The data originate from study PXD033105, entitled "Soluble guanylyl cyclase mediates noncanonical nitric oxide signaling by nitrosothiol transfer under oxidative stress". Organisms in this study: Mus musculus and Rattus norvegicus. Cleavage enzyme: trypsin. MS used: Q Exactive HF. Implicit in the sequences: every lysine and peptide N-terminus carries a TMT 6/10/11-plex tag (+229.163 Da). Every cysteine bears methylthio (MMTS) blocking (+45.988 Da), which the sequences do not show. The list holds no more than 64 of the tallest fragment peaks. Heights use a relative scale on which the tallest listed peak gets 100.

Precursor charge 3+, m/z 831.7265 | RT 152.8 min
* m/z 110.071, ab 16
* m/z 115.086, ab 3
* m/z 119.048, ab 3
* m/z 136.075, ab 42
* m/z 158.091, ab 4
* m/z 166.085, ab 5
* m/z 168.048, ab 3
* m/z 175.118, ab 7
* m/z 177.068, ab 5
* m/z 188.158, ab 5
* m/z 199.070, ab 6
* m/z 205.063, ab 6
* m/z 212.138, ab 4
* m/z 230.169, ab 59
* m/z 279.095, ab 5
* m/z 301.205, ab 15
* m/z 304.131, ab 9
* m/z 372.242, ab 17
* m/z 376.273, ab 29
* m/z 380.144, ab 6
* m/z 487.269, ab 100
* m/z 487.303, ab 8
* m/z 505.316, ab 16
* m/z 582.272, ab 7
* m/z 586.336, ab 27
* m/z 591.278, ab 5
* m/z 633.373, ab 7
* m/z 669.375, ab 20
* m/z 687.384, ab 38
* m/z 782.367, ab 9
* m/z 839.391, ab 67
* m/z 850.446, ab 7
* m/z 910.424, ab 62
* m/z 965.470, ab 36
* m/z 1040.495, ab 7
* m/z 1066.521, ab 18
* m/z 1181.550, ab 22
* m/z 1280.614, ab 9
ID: AADVTYDSEVM(ox)GVAGCQEK (very strong, 99%)
PTMs: oxidation on M11 | Elemental formula: C98[13C]8H171N23[15N]2O37S3 | Theoretical neutral mass: 2492.1639 Da | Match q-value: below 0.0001 | Observed mass: 2492.158 Da | Residues the ladder does not order: S8-E9, G12-V13
Interpreted peaks: y1 376.273, y2 505.316, y3 633.373, y4 782.367, y5 839.391, y6 910.424, y8 1066.521, b1 301.205, b2 372.242, b3 487.269, b4 586.336, b5 687.384, b6 850.446, b7 965.470, b9 1181.550, b10 1280.614, y2-H2O 487.303, b5-H2O 669.375, int. M(ox)G-CO 177.068, int. M(ox)G 205.063, int. YD 279.095, int. VM(ox)G 304.131, int. TYD 380.144, Imm-Y 136.075, tag ion 230.169